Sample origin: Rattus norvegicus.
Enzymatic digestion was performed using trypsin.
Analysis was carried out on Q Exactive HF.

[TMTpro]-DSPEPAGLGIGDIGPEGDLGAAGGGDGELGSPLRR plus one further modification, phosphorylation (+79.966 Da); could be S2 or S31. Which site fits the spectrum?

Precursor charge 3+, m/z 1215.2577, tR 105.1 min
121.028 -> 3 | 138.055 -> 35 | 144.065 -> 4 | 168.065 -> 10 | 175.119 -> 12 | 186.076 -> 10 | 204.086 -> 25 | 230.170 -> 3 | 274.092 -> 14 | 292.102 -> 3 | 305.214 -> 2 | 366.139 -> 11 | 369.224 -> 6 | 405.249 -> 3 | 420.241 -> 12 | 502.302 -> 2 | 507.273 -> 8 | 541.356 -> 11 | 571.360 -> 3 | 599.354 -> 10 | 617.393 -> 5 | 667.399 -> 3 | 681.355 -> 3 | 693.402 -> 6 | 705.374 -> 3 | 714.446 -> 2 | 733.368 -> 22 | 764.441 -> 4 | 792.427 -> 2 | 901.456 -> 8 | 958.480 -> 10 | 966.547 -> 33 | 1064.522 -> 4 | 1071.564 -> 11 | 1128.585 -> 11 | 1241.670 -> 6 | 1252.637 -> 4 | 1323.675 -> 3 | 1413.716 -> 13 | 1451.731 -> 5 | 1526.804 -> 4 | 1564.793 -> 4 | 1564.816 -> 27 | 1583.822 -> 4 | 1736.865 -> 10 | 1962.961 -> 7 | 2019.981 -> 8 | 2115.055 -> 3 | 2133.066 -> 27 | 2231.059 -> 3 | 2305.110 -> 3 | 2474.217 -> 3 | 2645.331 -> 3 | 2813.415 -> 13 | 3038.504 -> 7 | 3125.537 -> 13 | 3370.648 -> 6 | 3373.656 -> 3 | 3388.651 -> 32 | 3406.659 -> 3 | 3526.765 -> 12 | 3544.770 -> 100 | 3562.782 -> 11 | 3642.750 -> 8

S31 accounts for b_4 at 733.368, b_8 at 1071.564 and b_12 at 1413.716, which S2 cannot do. Modified at S31: [TMTpro]-DSPEPAGLGIGDIGPEGDLGAAGGGDGELGS[Phospho]PLRR.

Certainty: 99%
Peak assignments: 175.119 -> y_1, 541.356 -> y_4, 1064.522 -> y_9, 2231.059 -> y_23, 420.241 -> b_1, 507.273 -> b_2, 733.368 -> b_4, 901.456 -> b_6, 958.480 -> b_7, 1071.564 -> b_8, 1128.585 -> b_9, 1241.670 -> b_10, 1413.716 -> b_12, 1526.804 -> b_13, 1583.822 -> b_14, 667.399 -> y_6-H3PO4, 966.547 -> y_9-H3PO4, 1252.637 -> y_13-H3PO4, 1323.675 -> y_14-H3PO4, 1451.731 -> y_16-H3PO4, 1564.816 -> y_17-H3PO4, 1736.865 -> y_19-H3PO4, 1962.961 -> y_21-H3PO4, 2019.981 -> y_22-H3PO4, 2133.066 -> y_23-H3PO4, 2305.110 -> y_25-H3PO4, 2645.331 -> y_29-H3PO4, 2813.415 -> y_31-H3PO4, 705.374 -> a_4, 305.214 -> whole tag